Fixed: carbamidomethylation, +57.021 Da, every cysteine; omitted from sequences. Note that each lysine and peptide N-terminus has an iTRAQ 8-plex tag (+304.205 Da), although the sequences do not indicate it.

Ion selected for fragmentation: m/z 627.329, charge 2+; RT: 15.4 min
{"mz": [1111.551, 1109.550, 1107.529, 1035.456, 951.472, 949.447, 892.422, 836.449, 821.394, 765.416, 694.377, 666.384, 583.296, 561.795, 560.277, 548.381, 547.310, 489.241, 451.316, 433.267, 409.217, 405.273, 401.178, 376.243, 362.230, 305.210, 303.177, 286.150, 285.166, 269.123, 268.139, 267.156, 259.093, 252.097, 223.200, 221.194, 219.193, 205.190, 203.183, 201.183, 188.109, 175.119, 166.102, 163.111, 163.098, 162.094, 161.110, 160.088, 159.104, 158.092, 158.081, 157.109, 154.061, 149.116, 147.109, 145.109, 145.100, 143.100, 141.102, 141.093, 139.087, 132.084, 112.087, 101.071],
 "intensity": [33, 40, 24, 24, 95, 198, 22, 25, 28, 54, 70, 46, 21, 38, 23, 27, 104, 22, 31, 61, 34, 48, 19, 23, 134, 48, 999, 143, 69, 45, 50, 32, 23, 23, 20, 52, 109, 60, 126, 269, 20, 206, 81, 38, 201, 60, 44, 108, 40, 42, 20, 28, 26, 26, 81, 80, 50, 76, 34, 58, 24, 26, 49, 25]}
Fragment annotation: 175.119 -> y1 +R, 303.177 -> y2 +Q, 489.241 -> y4 +AD, 560.277 -> y5 +A, 821.394 -> y7 +NF, 892.422 -> y8 +A, 362.230 -> b1 +G, 433.267 -> b2 +A, 547.310 -> b3 +N, 694.377 -> b4 +F, 765.416 -> b5 +A, 836.449 -> b6 +A, 951.472 -> b7 +D, 157.109 -> y1-H2O, 158.092 -> y1-NH3, 285.166 -> y2-H2O, 286.150 -> y2-NH3, 401.178 -> y3-NH3, 405.273 -> a2, 666.384 -> a4, 101.071 -> imm(Q), 112.087 -> imm(R-NH3), 305.210 -> whole tag
Sequence: GANFAADQR
P(correct): 0.99
Alternatives: none
Chemical formula: C46[13C]7H84N17[15N]O17 | Bonds covered: 8 of 8 | Source protein: Phycocyanin alpha subunit (cpcA1, B0JHB6) | Residues: 71-79 | Species: Microcystis aeruginosa | Cleavage: one end was not made by the enzyme | Residues whose order the peaks leave open: none

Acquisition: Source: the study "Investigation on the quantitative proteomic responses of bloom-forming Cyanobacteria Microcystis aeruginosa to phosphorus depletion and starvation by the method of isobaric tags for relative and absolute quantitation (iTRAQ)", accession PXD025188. Source organism: Microcystis aeruginosa. Conditions of this sample: strain: FACHB-905; material: cells; medium: BG-11 with varied phosphorus; time: 7 days; mixed conditions: phosphorus 5.4 mg/L (2 replicates), 0.054 mg/L (3 replicates), 0 mg/L (3 replicates); fraction: SCX fraction 7. Protease for the digest: trypsin. Measured on Q Exactive HF (HCD).